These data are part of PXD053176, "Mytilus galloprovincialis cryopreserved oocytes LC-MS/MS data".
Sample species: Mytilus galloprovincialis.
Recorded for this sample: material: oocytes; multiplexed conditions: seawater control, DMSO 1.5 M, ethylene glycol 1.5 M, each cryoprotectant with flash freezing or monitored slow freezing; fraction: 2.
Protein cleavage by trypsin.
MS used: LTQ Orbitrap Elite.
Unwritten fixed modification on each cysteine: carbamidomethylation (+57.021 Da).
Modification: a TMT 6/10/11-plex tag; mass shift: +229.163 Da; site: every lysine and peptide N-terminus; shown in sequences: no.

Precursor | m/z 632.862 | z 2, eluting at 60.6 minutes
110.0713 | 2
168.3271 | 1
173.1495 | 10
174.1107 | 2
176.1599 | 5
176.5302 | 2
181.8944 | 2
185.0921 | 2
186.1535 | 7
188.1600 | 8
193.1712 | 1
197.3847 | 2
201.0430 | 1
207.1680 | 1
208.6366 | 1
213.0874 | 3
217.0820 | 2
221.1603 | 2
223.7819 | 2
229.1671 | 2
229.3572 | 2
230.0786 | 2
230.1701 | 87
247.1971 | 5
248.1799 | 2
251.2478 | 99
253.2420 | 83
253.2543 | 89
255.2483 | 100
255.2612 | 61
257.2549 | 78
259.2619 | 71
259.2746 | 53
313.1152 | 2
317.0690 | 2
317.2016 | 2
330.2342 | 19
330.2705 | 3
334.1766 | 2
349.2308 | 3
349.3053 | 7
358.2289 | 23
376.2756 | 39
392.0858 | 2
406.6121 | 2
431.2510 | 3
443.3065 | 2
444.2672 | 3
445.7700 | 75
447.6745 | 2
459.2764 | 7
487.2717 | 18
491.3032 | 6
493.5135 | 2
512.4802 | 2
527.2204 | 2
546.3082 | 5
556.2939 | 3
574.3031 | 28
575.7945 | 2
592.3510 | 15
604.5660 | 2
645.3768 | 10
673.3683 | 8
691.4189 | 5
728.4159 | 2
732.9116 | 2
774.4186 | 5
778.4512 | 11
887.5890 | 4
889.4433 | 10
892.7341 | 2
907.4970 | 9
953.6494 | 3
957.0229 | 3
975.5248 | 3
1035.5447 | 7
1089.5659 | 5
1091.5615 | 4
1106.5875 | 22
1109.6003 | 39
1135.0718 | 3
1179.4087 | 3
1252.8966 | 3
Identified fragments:
  376.2756 y1 +K
  491.3032 y2 +D
  592.3510 y3 +T
  691.4189 y4 +V
  778.4512 y5 +S
  907.4970 y6 +E
  358.2289 b1 +Q
  487.2717 b2 +E
  574.3031 b3 +S
  673.3683 b4 +V
  774.4186 b5 +T
  889.4433 b6 +D
  556.2939 b3-H2O
  330.2342 a1
  459.2764 a2
  546.3082 a3
  645.3768 a4
  230.1701 tag ion
Top hit: QESVTDK
Confidence: 99%
Calculated monoisotopic mass: 1263.7076 Da
Share of listed intensity explained: 25%
Bond coverage: 6 of 6
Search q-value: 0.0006
Neutral mass: 1263.709 Da
Stretches of unproven order: none